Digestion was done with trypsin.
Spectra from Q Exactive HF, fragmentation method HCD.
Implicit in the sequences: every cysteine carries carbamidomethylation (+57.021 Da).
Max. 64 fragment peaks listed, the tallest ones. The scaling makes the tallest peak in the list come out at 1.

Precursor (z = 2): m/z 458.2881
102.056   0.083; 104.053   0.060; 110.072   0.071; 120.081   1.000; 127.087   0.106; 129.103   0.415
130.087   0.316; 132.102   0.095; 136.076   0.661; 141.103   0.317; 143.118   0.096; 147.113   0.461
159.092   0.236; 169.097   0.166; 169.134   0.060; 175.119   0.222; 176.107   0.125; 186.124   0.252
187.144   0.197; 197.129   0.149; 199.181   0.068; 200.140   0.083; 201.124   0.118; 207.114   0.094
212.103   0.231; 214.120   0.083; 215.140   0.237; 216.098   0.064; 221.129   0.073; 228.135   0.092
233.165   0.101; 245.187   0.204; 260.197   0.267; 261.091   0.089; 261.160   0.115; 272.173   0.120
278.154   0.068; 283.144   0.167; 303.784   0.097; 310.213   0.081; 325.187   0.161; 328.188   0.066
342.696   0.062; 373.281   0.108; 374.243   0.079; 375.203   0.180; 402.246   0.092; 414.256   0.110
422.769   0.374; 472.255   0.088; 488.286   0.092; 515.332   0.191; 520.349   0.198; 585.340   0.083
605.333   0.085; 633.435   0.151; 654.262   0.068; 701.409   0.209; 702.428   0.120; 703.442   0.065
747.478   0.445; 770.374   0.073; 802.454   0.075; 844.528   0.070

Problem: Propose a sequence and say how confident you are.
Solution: APNIFILK
Probability: 99%

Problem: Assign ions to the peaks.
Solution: immonium F at 120.081; y_1 at 147.113; y_6 at 747.478; y_1-18 at 129.103; y_7^2 at 422.769; a_2 at 141.103; y_1-17 at 130.087; y_2 at 260.197; y_4 at 520.349; int(NIF) at 375.203; b_3 at 283.144; b_2 at 169.097; int(PNI) at 325.187; y_5 at 633.435; y_7-17^2 at 414.256; y_3 at 373.281; int(NIFI) at 488.286; int(PNIF) at 472.255; int(PNIFI) at 585.340; y_6^2 at 374.243; y_7 at 844.528

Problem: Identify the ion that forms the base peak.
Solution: The signal at m/z 120.081 corresponds to immonium F, namely the immonium ion of phenylalanine.

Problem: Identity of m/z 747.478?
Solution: Assignment for m/z 747.478: y_6, i.e. the last 6 residues (NIFILK), charge 1+.

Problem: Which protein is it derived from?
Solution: CD109 antigen (LOC116299474, A0A6P8I7L3, Actinia tenebrosa), residues 955 to 962; it is shared, with other genes numbering 1.

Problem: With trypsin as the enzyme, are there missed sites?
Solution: No site was missed.